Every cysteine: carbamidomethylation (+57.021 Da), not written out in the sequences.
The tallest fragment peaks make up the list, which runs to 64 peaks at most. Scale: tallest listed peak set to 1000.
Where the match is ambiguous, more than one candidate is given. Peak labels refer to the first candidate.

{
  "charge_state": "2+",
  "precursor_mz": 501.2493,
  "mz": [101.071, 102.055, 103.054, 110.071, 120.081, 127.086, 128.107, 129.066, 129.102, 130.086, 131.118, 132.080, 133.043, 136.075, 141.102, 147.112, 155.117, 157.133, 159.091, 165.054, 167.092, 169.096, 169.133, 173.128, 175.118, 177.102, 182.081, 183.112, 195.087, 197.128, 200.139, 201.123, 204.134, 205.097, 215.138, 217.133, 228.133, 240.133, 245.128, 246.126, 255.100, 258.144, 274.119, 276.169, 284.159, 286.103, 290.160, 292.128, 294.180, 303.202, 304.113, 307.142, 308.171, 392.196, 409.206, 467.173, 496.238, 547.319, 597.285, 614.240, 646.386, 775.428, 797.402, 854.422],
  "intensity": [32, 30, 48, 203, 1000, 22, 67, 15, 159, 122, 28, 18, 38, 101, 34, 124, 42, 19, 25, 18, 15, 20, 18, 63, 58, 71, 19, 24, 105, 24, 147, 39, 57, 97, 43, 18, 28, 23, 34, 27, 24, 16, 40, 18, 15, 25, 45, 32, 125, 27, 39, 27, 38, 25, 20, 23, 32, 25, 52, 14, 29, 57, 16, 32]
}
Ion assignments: 147.112 = y_1+ | 294.180 = y_2+ | 409.206 = y_3+ | 496.238 = y_4+ | 597.285 = y_5+ | 797.402 = y_7+ | 854.422 = y_8+ | 205.097 = b_2+ | 292.128 = b_3+ | 129.102 = y_1-H2O+ | 130.086 = y_1-NH3+ | 276.169 = y_2-H2O+ | 274.119 = b_3-H2O+ | 177.102 = a_2+ | 173.128 = internal SL-CO | 183.112 = internal SL-H2O | 197.128 = internal LT-H2O | 201.123 = internal SL | 215.138 = internal LT | 240.133 = internal GSL-H2O | 258.144 = internal GSL | 286.103 = internal TSN(deam)-H2O | 304.113 = internal TSN(deam) | 120.081 = F immonium
Top candidate: FGSLTSN(deam)FK, very strong, 99%
Intensity explained: 58% | Cleavages seen: 8 of 8 | Residues whose order the peaks leave open: none

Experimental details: The specimen is from Rattus norvegicus. The sample: method: nanoLC-MS/MS, data-dependent acquisition, label-free. Enzyme: trypsin.